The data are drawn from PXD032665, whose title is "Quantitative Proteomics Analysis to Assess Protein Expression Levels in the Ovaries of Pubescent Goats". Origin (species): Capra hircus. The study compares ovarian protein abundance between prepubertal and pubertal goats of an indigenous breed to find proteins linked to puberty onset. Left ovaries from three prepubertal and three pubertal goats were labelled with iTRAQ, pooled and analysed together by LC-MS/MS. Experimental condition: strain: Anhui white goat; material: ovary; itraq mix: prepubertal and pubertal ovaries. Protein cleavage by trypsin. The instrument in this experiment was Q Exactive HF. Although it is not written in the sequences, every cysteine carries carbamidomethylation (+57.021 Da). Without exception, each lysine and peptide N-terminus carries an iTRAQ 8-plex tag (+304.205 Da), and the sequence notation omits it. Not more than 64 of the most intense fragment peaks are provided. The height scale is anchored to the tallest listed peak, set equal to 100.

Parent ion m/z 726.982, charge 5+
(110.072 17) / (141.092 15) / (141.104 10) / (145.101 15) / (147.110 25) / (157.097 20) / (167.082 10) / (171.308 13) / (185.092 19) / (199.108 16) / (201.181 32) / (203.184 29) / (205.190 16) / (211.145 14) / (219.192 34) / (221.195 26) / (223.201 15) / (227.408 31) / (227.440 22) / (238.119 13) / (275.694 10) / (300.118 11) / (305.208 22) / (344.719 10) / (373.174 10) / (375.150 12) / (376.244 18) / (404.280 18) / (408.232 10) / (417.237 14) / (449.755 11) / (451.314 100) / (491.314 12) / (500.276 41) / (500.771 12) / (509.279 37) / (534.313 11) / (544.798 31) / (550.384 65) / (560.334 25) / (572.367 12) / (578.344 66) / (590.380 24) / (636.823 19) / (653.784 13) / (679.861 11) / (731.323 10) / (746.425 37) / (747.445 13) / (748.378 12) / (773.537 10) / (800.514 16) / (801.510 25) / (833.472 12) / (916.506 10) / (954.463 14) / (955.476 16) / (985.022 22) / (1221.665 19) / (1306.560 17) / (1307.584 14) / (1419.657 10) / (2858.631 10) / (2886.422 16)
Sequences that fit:
1. ATTPASTTASDVAAIPSDTPLHEENEGIVK: good
Molecular formula: C142[13C]14H256N40[15N]2O56
Calculated mass: 3629.8886 Da
Cleavages seen: 9 of 29
Precursor neutral mass: 3629.874 Da
Peak identities: 451.314: y1, 578.344: b3, 550.384: y2, 746.425: b5, 560.334: b3-H2O, 985.022: y15^2, 1221.665: y8, 376.244: b1, 110.072: H immonium, 833.472: b6, 375.150: int. TASD, 679.861: y9^2, 300.118: int. PSD, 275.694: y2^2, 916.506: b7-H2O